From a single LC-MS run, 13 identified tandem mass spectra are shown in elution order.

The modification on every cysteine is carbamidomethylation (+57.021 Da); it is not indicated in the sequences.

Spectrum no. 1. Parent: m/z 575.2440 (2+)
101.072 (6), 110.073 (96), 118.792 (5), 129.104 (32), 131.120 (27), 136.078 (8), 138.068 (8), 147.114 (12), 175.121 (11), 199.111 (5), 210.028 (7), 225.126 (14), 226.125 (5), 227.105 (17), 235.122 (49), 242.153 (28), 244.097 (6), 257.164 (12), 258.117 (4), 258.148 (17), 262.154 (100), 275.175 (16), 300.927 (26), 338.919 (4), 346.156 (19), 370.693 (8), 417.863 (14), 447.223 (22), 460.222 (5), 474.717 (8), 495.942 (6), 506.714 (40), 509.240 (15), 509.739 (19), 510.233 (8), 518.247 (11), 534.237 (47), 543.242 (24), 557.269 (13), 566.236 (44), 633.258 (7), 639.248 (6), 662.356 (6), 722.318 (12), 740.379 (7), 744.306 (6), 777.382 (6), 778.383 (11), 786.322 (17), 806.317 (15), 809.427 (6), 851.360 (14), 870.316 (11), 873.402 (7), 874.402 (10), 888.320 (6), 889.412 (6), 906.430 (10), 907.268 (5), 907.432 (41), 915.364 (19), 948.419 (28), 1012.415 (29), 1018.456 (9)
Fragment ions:
175.121  y1 +R
262.154  y2 +S
639.248  y5 +DM(+15.99)D
786.322  y6 +F
915.364  y7 +E
1012.415  y8 +P
506.714  y8 2+
235.122  b2 +HP
460.222  y4-CH4SO
722.318  y6-CH4SO
851.360  y7-CH4SO
948.419  y8-CH4SO
346.156  b3-H2O
870.316  b7-H2O
543.242  p-CH4SO 2+
566.236  p-H2O 2+
199.111  PE-CO internal
227.105  PE internal
110.073  imm H
Likeliest peptide: HPEFDM(+15.99)DSR (prob. 0.99)
Modified residues: oxidation on M6
Chemical formula: C47H68N14O18S
Error: +15.4 ppm

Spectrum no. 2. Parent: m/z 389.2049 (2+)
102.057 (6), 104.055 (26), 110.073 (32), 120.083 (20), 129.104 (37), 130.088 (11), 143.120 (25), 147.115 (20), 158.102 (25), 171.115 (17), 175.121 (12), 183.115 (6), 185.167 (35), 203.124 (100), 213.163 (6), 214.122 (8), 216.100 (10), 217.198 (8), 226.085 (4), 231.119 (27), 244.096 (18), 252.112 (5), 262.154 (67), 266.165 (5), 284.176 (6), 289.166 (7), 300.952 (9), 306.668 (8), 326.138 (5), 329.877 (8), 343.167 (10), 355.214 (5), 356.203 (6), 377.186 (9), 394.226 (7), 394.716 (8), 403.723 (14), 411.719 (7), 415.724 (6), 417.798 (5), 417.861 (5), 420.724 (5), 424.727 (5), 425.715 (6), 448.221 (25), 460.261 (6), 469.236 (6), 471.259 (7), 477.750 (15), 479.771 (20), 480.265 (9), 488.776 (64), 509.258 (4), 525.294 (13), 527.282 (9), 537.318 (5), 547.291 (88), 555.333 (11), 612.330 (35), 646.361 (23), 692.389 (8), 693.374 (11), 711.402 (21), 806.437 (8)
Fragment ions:
175.121  y1 +R
262.154  y2 +S
377.186  y3 +D
448.221  y4 +A
547.291  y5 +V
646.361  y6 +V
231.119  b2 +MV
216.100  y4-NH3 2+
203.124  a2
104.055  imm M
Likeliest peptide: MVVADSR (prob. 0.98)
Modified residues: none
Chemical formula: C31H56N10O11S
Error: +13.1 ppm

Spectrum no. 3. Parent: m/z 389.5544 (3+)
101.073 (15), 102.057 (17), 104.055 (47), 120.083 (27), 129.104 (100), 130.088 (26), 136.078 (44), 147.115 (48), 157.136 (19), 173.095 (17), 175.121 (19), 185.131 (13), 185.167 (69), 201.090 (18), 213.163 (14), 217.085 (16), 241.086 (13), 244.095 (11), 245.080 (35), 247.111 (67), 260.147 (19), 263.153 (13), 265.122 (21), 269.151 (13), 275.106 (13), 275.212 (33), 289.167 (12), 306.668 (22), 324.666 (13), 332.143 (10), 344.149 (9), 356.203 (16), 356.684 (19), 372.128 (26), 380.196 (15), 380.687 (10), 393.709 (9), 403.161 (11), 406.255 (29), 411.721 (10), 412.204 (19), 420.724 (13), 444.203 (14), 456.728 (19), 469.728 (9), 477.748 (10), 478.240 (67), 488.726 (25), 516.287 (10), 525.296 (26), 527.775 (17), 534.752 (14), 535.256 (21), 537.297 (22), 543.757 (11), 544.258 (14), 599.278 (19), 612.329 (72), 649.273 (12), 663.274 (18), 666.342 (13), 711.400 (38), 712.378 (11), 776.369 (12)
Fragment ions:
175.121  y1 +R
289.167  y2 +N
525.296  y4 +HV
263.153  y4 2+
612.329  y5 +S
306.668  y5 2+
711.400  y6 +V
356.203  y6 2+
420.724  y7 2+ +E
477.748  y8 2+ +N
213.163  b2 +IV
411.721  y7-H2O 2+
185.167  a2
102.057  imm E
Likeliest peptide: IVNEVSHVNR (prob. 0.99)
Modified residues: none
Chemical formula: C49H83N17O16
Error: +18.0 ppm

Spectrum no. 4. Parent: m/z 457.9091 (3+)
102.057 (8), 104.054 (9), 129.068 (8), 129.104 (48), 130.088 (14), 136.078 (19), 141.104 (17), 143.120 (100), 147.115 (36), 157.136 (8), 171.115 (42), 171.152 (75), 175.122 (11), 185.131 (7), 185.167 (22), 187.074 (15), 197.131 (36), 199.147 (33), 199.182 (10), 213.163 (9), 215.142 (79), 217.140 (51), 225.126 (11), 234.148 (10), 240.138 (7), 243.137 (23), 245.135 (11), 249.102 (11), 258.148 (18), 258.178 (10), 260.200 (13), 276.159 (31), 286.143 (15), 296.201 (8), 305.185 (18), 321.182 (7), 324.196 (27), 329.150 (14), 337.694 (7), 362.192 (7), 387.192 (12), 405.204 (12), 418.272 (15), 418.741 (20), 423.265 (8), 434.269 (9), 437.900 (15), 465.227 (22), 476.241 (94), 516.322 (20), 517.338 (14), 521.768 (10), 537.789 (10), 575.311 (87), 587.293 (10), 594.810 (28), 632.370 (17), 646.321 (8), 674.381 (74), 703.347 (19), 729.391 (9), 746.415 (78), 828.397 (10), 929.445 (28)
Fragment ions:
147.115  y1 +K
828.397  y8
929.445  y9 +T
465.227  y9 2+
521.768  y10 2+ +I
587.293  y11 2+ +M
199.147  b2 +VV
129.104  y1-H2O
130.088  y1-NH3
171.152  a2
102.057  imm E
104.054  imm M
Likeliest peptide: VVMITGDHEATAK (prob. 0.90)
Modified residues: none
Chemical formula: C58H98N16O20S
Error: +13.9 ppm
Likely co-fragmented peptide: AVNDVIASK, 2+, precursor 458.77. Ions: b2 171.115, y2 234.148, y3 305.185, y4 418.272, y5 517.338, y6 632.370, y7 746.415

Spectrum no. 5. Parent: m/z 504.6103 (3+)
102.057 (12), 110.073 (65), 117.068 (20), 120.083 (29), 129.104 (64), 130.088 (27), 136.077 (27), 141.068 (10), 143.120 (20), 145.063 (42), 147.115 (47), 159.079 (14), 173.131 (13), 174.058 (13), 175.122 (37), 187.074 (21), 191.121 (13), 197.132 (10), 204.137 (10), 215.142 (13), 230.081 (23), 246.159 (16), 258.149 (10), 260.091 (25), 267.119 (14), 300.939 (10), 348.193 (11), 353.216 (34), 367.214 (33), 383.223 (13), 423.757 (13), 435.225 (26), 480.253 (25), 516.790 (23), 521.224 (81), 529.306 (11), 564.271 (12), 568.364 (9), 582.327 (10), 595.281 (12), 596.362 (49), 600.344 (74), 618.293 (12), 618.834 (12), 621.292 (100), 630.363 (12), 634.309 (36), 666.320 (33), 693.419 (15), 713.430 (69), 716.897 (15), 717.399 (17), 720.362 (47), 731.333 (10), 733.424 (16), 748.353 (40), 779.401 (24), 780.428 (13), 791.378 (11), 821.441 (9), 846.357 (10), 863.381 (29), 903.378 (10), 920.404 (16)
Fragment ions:
147.115  y1 +K
480.253  y4 +FGE
595.281  y5 +D
666.320  y6 +A
779.401  y7 +L
596.362  b5
733.424  b6 +H
367.214  b6 2+
423.757  b7 2+ +L
516.790  b9 2+ +AD
618.834  b11 2+ +FG
129.104  y1-H2O
130.088  y1-NH3
258.149  y2-H2O
568.364  a5
102.057  imm E
110.073  imm H
120.083  imm F
Likeliest peptide: IRTPQHLADFGEK (prob. 0.98)
Modified residues: none
Chemical formula: C67H106N20O20
Error: +13.1 ppm

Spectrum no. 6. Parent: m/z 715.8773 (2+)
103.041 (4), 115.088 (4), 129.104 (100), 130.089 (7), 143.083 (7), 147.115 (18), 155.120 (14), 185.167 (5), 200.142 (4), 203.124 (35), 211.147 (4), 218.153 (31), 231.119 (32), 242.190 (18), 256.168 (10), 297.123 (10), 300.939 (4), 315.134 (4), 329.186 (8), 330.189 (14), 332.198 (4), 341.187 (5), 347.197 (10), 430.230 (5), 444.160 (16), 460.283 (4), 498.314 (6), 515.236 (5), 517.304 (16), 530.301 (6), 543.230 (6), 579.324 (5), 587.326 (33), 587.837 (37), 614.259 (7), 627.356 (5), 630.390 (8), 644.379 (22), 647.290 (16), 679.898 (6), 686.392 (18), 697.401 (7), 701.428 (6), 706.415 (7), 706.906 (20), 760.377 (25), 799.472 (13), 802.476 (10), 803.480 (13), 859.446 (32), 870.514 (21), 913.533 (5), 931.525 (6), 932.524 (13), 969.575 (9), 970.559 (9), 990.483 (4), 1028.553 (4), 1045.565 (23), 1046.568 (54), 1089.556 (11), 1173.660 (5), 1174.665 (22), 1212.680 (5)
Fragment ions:
147.115  y1 +K
332.198  y4 +GAG
530.301  y6 +PT
587.326  y7 +G
686.392  y8 +V
799.472  y9 +I
870.514  y10 +A
315.134  b3 +EGQ
129.104  y1-H2O
130.089  y1-NH3
297.123  b3-H2O
444.160  b4-H2O
543.230  b5-H2O
Likeliest peptide: EGQM(+15.99)VAIVGPTGAGK (prob. 0.98)
Modified residues: oxidation on M4
Chemical formula: C60H103N17O21S
Error: +11.5 ppm
Likely co-fragmented peptide: AAIKNETALGLEAK, 2+, precursor 714.92. Ions: b2 143.083, y2 218.153, b3 256.168, y3 347.197, y4 460.283, b5 498.314, y5 517.304, b6 627.356, y6 630.390, y7 701.428, y8 802.476, y9 931.525, y10 1045.565, y11 1173.660

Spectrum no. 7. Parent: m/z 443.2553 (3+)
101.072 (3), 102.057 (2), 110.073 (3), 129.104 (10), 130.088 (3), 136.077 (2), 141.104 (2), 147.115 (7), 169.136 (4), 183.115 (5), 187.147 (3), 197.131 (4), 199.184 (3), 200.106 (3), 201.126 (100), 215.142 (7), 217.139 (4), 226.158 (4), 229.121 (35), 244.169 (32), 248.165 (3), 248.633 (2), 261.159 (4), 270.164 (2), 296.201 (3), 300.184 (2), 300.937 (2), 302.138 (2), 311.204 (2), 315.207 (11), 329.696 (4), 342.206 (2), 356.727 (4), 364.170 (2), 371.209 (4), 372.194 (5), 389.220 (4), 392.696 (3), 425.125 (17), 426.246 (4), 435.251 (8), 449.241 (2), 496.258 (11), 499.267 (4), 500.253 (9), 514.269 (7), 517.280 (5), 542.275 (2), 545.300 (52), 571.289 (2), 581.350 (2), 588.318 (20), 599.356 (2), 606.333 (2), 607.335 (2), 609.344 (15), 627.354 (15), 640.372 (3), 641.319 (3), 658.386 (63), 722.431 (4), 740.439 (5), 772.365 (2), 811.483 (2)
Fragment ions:
147.115  y1 +K
261.159  y2 +N
389.220  y3 +Q
517.280  y4 +Q
588.318  y5 +A
514.269  b4
627.354  b5 +L
740.439  b6 +L
811.483  b7 +A
129.104  y1-H2O
130.088  y1-NH3
371.209  y3-H2O
372.194  y3-NH3
499.267  y4-H2O
500.253  y4-NH3
571.289  y5-NH3
496.258  b4-H2O
248.633  b4-H2O 2+
609.344  b5-H2O
722.431  b6-H2O
102.057  a1
215.142  a2
599.356  a5
342.206  DLL internal
101.072  imm Q
Likeliest peptide: EIRDLLAQQNK (prob. 0.99)
Modified residues: none
Chemical formula: C56H98N18O19
Error: +13.9 ppm

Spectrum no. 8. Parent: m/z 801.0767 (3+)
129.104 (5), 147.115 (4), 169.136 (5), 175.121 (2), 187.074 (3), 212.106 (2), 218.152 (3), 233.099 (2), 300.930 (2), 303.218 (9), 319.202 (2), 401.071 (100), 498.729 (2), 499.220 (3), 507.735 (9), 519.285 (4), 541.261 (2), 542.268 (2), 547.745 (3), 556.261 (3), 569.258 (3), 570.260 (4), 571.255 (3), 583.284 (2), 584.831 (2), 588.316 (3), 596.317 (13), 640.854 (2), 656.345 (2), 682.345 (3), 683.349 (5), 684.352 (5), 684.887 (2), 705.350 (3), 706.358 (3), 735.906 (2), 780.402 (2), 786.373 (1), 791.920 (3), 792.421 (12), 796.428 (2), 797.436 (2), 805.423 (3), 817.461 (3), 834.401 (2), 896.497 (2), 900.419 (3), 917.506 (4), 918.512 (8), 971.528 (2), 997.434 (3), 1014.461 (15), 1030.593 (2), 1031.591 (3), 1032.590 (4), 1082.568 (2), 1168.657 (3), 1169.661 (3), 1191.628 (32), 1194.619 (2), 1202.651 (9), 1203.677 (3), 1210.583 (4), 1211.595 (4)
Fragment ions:
175.121  y1 +R
303.218  y2 +K
817.461  y7
1191.628  y10 +PNY
596.317  y10 2+
187.074  b2 +GE
786.373  b8
900.419  b9 +N
1014.461  b10 +N
507.735  b10 2+
556.261  b11 2+ +P
1210.583  b12 +V
997.434  b10-NH3
498.729  b10-H2O 2+
499.220  b10-NH3 2+
547.745  b11-NH3 2+
1211.595  b12 13C
Likeliest peptide: GEDGKADLNNPVPNYAQVTDKR (prob. 0.90)
Modified residues: none
Chemical formula: C101H161N31O37
Error: +17.2 ppm
Likely co-fragmented peptide: MTAQHILVADEATAK, 2+, precursor 799.93. Ions: y1 147.115, y2 218.152, b2 233.099, y3 319.202, y5 519.285, b5 569.258, b6 682.345, y7 705.350, y9 917.506, y10 1030.593

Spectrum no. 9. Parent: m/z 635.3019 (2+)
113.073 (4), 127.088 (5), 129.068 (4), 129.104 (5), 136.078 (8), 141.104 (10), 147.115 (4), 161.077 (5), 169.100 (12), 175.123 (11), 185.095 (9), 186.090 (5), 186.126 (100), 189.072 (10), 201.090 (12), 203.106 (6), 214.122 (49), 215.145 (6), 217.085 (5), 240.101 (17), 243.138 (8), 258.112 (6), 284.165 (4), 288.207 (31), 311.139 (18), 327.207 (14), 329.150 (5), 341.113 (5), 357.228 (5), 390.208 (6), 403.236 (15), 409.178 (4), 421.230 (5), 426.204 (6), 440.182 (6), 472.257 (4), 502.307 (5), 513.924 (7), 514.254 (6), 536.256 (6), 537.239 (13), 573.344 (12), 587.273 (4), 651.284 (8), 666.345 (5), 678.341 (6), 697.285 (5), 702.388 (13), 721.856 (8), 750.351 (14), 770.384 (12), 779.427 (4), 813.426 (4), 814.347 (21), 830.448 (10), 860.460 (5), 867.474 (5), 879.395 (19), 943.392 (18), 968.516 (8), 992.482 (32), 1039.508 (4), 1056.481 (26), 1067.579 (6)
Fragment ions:
175.123  y1 +R
421.230  y3 +VM(+15.99)
536.256  y4 +D
651.284  y5 +D
814.347  y6 +Y
943.392  y7 +E
1056.481  y8 +L
214.122  b2 +NV
327.207  b3 +L
357.228  y3-CH4SO
472.257  y4-CH4SO
750.351  y6-CH4SO
879.395  y7-CH4SO
992.482  y8-CH4SO
186.126  a2
136.078  imm Y
Likeliest peptide: NVLEYDDVM(+15.99)R (prob. 0.99)
Modified residues: oxidation on M9
Chemical formula: C53H84N14O20S
Error: +14.6 ppm

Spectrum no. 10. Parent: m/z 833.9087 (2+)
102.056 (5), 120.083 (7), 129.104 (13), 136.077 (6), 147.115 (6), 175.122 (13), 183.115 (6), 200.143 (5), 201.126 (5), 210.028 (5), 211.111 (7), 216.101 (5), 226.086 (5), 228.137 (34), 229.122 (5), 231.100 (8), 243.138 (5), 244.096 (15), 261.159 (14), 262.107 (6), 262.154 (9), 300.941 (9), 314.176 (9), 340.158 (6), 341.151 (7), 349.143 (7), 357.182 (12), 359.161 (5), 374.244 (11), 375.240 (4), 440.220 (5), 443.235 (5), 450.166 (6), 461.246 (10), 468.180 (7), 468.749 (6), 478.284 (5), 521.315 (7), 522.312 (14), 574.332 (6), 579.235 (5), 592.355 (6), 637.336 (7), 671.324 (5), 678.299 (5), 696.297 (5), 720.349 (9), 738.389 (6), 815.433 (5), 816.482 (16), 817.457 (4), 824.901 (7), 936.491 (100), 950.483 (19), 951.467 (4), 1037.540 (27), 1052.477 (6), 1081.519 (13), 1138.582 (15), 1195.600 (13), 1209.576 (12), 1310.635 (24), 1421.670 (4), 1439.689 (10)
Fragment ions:
175.122  y1 +R
478.284  y4 +FVG
950.483  y10
1081.519  y11 +M
1209.576  y12 +Q
359.161  b4
341.151  b4-H2O
440.220  b5-H2O
102.056  a1
824.901  p-H2O 2+
120.083  imm F
Likeliest peptide: EGTAVQMGGATADFVGR (prob. 0.90)
Modified residues: none
Chemical formula: C69H111N21O25S
Error: +14.9 ppm

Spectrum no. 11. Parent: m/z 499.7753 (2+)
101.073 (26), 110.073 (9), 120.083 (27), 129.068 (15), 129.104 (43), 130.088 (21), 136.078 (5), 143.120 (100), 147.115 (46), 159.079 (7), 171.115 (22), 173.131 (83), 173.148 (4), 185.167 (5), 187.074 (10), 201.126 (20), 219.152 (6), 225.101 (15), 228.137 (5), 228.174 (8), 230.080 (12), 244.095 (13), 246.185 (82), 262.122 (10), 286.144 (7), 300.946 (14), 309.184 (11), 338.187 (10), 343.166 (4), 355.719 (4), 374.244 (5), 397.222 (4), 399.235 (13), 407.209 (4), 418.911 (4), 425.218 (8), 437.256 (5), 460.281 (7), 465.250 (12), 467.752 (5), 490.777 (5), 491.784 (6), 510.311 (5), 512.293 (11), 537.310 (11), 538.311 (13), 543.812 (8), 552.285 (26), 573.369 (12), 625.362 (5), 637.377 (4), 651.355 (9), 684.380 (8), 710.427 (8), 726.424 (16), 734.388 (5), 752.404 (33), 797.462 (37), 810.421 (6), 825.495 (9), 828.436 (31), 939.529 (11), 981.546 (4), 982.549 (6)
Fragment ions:
147.115  y1 +K
374.244  y3 +NL
537.310  y4 +Y
684.380  y5 +F
828.436  y7 +GS
171.115  b2 +GL
228.137  b3 +G
129.104  y1-H2O
130.088  y1-NH3
810.421  y7-H2O
143.120  a2
120.083  imm F
136.078  imm Y
Likeliest peptide: GLGSFYNLK (prob. 0.99)
Modified residues: none
Chemical formula: C47H71N11O13
Error: +12.8 ppm
Likely co-fragmented peptide: GADAVFNVTIHEVK, 3+, precursor 500.61. Ions: b2 129.068, b3 244.095, y2 246.185, y4 512.293, y6 726.424, y7 825.495

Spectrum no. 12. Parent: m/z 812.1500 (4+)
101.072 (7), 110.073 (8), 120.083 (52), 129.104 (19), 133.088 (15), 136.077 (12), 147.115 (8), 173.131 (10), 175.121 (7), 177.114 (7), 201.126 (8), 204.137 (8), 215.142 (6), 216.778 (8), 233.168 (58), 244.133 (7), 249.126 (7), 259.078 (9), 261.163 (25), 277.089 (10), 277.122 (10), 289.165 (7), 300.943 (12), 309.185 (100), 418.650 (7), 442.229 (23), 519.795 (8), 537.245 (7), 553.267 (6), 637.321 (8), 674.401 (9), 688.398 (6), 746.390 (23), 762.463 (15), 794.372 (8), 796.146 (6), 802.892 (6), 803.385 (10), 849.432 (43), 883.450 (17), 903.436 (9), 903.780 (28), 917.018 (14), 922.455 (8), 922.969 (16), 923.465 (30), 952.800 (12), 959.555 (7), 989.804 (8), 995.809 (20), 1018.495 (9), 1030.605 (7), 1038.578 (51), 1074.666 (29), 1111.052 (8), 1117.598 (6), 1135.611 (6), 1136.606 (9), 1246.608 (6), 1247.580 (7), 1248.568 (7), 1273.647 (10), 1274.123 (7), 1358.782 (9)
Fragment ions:
175.121  y1 +R
289.165  y2 +N
746.390  y7
883.450  y8 +H
442.229  y8 2+
903.436  y16 2+
1111.052  y20 2+
1273.647  y23 2+ +PEV
849.432  y23 3+
903.780  y24 3+ +Y
952.800  y25 3+ +M(+15.99)
995.809  y26 3+ +E
261.163  b2 +FL
537.245  b4 +EM(+15.99)
233.168  a2
796.146  p-CH4SO 4+
110.073  imm H
120.083  imm F
136.077  imm Y
Likeliest peptide: FLEM(+15.99)YPEVSVTKDEDTVSYIHGATVENR (prob. 0.90)
Modified residues: oxidation on M4
Chemical formula: C142H217N35O50S
Error: +14.6 ppm

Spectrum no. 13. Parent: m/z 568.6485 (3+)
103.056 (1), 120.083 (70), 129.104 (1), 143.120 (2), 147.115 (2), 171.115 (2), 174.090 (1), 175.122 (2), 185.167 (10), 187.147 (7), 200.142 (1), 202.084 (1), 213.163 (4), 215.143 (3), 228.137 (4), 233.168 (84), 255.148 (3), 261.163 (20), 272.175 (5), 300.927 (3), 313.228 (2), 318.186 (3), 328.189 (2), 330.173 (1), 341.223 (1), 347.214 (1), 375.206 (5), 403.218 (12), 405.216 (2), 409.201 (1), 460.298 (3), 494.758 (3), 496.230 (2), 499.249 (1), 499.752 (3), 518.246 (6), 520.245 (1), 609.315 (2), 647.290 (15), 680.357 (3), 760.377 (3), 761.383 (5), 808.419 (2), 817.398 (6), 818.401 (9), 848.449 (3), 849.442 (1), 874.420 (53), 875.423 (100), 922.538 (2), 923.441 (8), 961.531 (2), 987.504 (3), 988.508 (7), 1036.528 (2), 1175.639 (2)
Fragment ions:
147.115  y1 +K
848.449  y7
961.531  y8 +L
202.084  b2 +NS
129.104  y1-H2O
174.090  a2
Likeliest peptide: NSLTIDVLSEEDLKK (prob. 0.90)
Modified residues: none
Chemical formula: C73H126N18O28
Error: +14.5 ppm

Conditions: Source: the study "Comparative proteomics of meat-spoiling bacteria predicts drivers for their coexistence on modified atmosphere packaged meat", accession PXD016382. Conditions of this sample: material: bacterial cells; medium: meat simulation medium; time: exponential growth phase. The peptides come from proteins digested with trypsin. Precursors were fragmented using HCD; instrument: Q Exactive HF-X.